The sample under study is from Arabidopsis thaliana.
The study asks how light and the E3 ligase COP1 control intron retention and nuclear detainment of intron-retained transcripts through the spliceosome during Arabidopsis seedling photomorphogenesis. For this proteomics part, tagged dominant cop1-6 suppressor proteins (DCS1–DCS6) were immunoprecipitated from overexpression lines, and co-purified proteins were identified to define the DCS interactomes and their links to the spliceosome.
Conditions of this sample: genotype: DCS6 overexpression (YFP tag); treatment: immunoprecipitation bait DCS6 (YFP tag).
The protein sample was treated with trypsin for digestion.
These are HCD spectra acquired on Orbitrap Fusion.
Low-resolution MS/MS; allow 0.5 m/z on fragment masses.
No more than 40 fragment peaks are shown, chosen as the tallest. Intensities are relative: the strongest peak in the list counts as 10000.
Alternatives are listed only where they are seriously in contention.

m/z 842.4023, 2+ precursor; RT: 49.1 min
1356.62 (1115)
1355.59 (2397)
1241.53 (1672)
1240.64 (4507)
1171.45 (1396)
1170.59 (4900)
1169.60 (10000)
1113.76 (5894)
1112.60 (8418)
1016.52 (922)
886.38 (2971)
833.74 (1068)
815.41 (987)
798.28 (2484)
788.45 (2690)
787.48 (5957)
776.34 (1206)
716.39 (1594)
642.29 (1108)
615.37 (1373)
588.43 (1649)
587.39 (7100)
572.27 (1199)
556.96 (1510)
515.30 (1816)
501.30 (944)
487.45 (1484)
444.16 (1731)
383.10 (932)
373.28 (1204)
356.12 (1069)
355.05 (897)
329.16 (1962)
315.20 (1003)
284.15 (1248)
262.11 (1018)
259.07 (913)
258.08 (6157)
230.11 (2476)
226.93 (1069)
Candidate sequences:
* AWADAGPEVAEPEVSR (99%)
PTMs: none | Molecular formula: C73H110N20O26 | Intensity explained: 82% | Cleavages seen: 10 of 15 | Neutral mass: 1682.790 Da | Cleavage: one end was not made by the enzyme | Order taken from the database: A1-W2, P7-E8, P12-V14, S15-R16
Assignments: a2 = 230.11; b2 = 258.08; y2 = 262.11; b3 = 329.16; b4 = 444.16; b5 = 515.30; y10(2+) = 556.96; b6 = 572.27; y5 = 587.39; y5 isotope = 588.43; y6 = 716.39; y7 = 787.48; y7 isotope = 788.45; b8 = 798.28; prec-18(2+) = 833.74; y8 = 886.38; y10 = 1112.60; y10 isotope = 1113.76; y11 = 1169.60; y11 isotope = 1170.59; y12 = 1240.64; y12 isotope = 1241.53; y13 = 1355.59; y13 isotope = 1356.62